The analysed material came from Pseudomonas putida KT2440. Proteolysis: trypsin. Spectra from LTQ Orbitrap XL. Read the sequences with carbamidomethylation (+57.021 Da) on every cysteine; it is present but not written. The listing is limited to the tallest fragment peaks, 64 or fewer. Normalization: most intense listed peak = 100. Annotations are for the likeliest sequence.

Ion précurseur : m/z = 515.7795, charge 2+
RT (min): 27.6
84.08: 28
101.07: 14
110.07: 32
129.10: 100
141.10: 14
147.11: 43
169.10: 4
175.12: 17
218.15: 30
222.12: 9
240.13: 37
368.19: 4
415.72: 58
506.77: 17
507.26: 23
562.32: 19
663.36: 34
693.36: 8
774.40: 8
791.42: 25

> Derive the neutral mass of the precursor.
By the relation M = (m/z − 1.00728) × 2, M is 1029.544 Da.

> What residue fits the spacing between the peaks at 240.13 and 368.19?
Here the gap is 128.06, a match for glutamine (Q) with its residue mass of 128.06.

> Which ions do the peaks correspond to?
* 147.11 = y1
* 218.15 = y2
* 562.32 = y6
* 663.36 = y7
* 791.42 = y8
* 240.13 = b2
* 368.19 = b3
* 129.10 = y1-H2O
* 774.40 = y8-NH3
* 222.12 = b2-H2O
* 506.77 = prec-H2O(2+)
* 507.26 = prec-NH3(2+)
* 84.08 = immonium K-NH3
* 101.07 = immonium Q

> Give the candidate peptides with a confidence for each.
{"(pyro)-QKQTSASVAK": 0.99}